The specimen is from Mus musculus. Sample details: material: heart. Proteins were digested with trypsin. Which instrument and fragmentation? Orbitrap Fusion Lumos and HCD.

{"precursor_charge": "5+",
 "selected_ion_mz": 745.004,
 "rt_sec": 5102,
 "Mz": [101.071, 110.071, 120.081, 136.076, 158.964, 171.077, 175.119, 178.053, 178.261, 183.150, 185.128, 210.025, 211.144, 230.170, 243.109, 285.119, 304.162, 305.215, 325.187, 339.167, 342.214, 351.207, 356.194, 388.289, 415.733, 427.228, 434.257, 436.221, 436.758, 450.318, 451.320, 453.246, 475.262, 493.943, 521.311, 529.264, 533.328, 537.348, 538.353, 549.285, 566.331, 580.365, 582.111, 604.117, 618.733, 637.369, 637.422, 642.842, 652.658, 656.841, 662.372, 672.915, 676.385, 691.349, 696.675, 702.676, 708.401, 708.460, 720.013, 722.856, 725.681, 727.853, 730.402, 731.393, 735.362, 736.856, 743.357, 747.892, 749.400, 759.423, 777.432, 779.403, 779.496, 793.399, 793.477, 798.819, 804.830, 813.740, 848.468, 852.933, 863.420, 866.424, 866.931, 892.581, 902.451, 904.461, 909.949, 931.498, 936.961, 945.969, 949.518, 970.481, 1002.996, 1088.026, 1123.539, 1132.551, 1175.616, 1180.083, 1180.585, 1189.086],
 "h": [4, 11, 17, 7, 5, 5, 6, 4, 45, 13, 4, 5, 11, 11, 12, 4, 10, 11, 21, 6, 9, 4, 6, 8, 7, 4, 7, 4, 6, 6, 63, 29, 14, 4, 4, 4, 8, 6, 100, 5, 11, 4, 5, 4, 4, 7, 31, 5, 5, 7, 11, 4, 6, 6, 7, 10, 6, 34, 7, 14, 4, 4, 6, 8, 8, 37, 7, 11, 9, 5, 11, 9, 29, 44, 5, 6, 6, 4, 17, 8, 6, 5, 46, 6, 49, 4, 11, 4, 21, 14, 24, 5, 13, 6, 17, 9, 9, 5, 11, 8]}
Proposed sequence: [TMTpro]-EVESVTPEHC[Carbamidomethyl]IFASNTSALPINQIAAVSK[TMTpro] (firm)
Modified residues: a TMTpro tag on the N-terminus, carbamidomethylation on C10 and a TMTpro tag on K29 | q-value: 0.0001 | Source protein: Trifunctional enzyme subunit alpha, mitochondrial (Hadha, Q8BMS1) | Taxon: Mus musculus | Neutral mass: 3719.984 Da | Residues whose order the peaks leave open: P7-E8, T16-A18, P20-Q23
Marked peaks: 538.353: y2, 451.320: y1, 902.451: b13++, 866.931: b12++, 793.399: b11++, 736.856: b10++, 708.460: y4, 637.422: y3, 779.496: y5, 453.246: internal-PINQ, 949.518: b6, 325.187: internal-PIN, 936.961: b14-H2O++, 848.468: b5, 1123.539: b18-H2O++, 120.081: immonium F, 945.969: b14++, 183.150: internal-LP-CO, 1002.996: b15++, 243.109: internal-NQ, 1180.585: b19-NH3++, 211.144: internal-LP, 110.071: immonium H, 566.331: internal-PINQI, 662.372: b3, 305.215: whole tag, 749.400: b4, 1132.551: b18++, 1175.616: b8, 1189.086: b19++, 533.328: b2, 731.393: b4-H2O, 637.369: internal-PINQIA, 434.257: b1, 656.841: b9++, 356.194: internal-INQ, 892.581: y6, 1088.026: b17-H2O++, 1180.083: b19-H2O++, 101.071: immonium Q, 427.228: internal-NQIA, 727.853: b10-H2O++, 672.915: y10++, 185.128: internal-AL